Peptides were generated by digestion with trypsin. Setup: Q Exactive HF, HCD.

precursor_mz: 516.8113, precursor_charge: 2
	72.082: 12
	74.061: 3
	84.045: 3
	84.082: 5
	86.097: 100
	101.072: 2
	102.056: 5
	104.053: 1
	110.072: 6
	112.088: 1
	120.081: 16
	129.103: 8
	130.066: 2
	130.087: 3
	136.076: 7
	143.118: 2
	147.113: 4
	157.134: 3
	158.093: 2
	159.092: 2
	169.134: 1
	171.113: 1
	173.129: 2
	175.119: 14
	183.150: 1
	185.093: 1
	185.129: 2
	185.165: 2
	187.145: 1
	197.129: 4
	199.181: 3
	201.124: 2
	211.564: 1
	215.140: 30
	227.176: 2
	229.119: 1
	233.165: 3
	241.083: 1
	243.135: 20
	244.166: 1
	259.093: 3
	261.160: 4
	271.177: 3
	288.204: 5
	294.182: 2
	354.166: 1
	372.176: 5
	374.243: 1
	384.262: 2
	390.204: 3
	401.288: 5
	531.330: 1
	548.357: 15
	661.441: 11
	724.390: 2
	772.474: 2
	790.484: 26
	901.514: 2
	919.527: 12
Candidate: IEEIFLLR, 99%
PTMs: none
Elemental formula: C49H81N11O13
Explained intensity: 78%
Bonds covered: 7 of 7
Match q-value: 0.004
Neutral mass: 1031.608 Da
Fragment assignments:
84.045 → imm. E-H2O
86.097 → imm. L/I
102.056 → imm. E
112.088 → imm. R-NH3
120.081 → imm. F
158.093 → y1-NH3
175.119 → y1
199.181 → LL-CO internal
215.140 → a2
227.176 → LL internal
233.165 → IF-CO internal
241.083 → EE-H2O internal
243.135 → b2
259.093 → EE internal
261.160 → IF internal
271.177 → y2-NH3
288.204 → y2
354.166 → b3-H2O
372.176 → b3
374.243 → IFL internal
384.262 → y3-NH3
390.204 → EIF internal
401.288 → y3
531.330 → y4-NH3
548.357 → y4
661.441 → y5
772.474 → y6-H2O
790.484 → y6
901.514 → y7-H2O
919.527 → y7